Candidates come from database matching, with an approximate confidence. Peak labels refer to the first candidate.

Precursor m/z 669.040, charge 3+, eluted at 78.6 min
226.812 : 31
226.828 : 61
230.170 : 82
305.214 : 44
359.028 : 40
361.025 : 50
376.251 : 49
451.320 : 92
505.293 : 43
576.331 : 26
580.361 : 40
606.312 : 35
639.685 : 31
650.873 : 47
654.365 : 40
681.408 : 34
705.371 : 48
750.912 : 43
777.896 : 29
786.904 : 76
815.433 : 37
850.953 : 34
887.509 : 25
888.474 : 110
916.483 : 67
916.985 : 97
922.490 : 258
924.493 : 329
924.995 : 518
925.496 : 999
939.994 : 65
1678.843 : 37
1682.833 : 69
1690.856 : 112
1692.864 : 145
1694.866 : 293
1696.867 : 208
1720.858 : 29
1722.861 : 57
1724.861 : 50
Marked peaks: no assignments
Proposed peptides: none found

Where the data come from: The proteins underwent trypsin digestion. Run on Orbitrap Fusion Lumos.